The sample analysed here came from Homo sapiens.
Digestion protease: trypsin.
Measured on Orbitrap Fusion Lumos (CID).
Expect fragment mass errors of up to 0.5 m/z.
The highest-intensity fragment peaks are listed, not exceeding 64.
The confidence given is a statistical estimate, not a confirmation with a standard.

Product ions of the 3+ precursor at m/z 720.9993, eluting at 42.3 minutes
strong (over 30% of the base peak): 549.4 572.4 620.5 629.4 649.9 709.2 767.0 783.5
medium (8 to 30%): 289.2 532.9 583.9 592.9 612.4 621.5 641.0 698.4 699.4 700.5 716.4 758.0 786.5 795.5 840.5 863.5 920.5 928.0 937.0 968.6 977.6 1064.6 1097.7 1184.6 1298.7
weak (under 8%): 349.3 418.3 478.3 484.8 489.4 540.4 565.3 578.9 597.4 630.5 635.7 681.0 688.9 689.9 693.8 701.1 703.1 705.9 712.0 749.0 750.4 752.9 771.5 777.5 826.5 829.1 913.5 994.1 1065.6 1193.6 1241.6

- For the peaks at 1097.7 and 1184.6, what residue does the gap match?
  gap=86.9; residue=serine (S); residue mass=87.0

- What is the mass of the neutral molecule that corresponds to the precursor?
  2159.976 Da [(m/z − 1.00728) × 3].

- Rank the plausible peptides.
  [TMT6plex]-SM[Oxidation]GVYGQESGGFSGPGENR (prob. 99%)

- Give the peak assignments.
  289.2 → y2
418.3 → y3
572.4 → y5
629.4 → y6
716.4 → y7
863.5 → y8
920.5 → y9
977.6 → y10
489.4 → y10²⁺
1064.6 → y11
532.9 → y11²⁺
1193.6 → y12
597.4 → y12²⁺
771.5 → y15²⁺
620.5 → b4
783.5 → b5
968.6 → b7
1097.7 → b8
549.4 → b8²⁺
1184.6 → b9
592.9 → b9²⁺
1241.6 → b10
1298.7 → b11
649.9 → b11²⁺
767.0 → b13²⁺
795.5 → b14²⁺
937.0 → b17²⁺
994.1 → b18²⁺
698.4 → y7-H2O
699.4 → y7-NH3
681.0 → y14-H2O²⁺
583.9 → b9-H2O²⁺
641.0 → b11-H2O²⁺
758.0 → b13-H2O²⁺
786.5 → b14-H2O²⁺
928.0 → b17-H2O²⁺
612.4 → y6-NH3 or b10-H2O²⁺
840.5 → b6 or y17-H2O²⁺
630.5 → y6 iso1
700.5 → y7-NH3 iso1
1065.6 → y11 iso1

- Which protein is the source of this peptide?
  RNA-binding protein EWS (EWSR1, Q01844), residues 274 to 292.

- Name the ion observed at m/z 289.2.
  mz=289.2; ion=y2; description=the last 2 residues (NR), charge 1+

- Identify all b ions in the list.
  b4, b5, b7, b8, b9, b10, b11, b13, b14, b17 and b18.